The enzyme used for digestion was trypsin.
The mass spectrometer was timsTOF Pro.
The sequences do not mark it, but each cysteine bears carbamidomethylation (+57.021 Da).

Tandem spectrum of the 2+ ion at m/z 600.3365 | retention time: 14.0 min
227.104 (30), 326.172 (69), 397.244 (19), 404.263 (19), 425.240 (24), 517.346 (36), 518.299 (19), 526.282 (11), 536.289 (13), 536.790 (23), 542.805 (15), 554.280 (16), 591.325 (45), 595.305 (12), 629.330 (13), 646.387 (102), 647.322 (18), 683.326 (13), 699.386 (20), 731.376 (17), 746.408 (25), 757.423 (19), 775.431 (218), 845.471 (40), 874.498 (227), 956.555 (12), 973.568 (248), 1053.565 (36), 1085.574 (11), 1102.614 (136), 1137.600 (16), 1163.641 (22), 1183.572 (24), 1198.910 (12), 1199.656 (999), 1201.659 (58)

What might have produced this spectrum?
- PEVVEELTRK 99%

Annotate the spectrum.
404.263,y3 +TRK
517.346,y4 +L
646.387,y5 +E
775.431,y6 +E
874.498,y7 +V
973.568,y8 +V
1102.614,y9 +E
227.104,b2 +PE
326.172,b3 +V
425.240,b4 +V
554.280,b5 +E
683.326,b6 +E
1053.565,b9 +LTR
757.423,y6-18
956.555,y8-17
1085.574,y9-17
542.805,y9-18^2+
397.244,a4
591.325,prec-18^2+

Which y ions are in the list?
y3, y4, y5, y6, y7, y8 and y9.

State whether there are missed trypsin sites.
1 altogether: after R9.

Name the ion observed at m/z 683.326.
Ion b6 is the peak at m/z 683.326: the first 6 residues (PEVVEE), charge 1+.

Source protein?
Neuronal calcium sensor 1 (Ncs1, Q8BNY6), residues 10 to 19.